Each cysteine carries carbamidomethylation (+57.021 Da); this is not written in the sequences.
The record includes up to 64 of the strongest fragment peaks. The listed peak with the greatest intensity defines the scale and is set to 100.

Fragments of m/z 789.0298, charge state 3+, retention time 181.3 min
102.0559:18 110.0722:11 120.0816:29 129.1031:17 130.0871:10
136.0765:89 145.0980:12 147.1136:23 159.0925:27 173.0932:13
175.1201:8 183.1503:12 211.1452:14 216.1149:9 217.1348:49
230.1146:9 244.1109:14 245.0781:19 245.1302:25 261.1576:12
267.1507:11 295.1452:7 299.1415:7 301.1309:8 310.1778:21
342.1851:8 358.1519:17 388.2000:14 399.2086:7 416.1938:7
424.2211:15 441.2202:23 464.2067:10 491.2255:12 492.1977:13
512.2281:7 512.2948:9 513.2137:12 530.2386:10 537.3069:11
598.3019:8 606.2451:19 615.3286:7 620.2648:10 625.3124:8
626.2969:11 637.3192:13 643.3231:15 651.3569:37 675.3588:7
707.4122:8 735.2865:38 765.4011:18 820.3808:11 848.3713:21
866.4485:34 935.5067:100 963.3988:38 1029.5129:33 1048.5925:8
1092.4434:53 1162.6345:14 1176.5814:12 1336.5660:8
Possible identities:
1) [Gln->pyro-Glu]-QWGHNELDEPFYTNPIMYK - 99%
Mods: cyclisation to pyroglutamate on the N-terminus
Calculated mass: 2364.0521 Da
Precursor error: +6.5 ppm
Share of listed intensity explained: 66%
Neutral mass: 2364.068 Da
Identified fragments: immonium E 102.0559 | immonium H 110.0722 | immonium F 120.0816 | y1-H2O 129.1031 | y1-NH3 130.0871 | immonium Y 136.0765 | y1 147.1136 | immonium W 159.0925 | int PI-CO 183.1503 | int PI 211.1452 | int WG-CO 216.1149 | int PF-CO 217.1348 | int WG 244.1109 | int DE 245.0781 | int PF 245.1302 | y2 310.1778 | int PIM 342.1851 | y3 441.2202 | a4 464.2067 | b4 492.1977 | b5 606.2451 | y10 2+ 637.3192 | y5 651.3569 | b6 735.2865 | y6 765.4011 | a7 820.3808 | b7 848.3713 | y7 866.4485 | b8 963.3988 | y8 1029.5129 | b9 1092.4434 | y9 1176.5814 | b11 1336.5660

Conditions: The sample comes from Homo sapiens. Proteins were digested with trypsin. Dissociation method: HCD.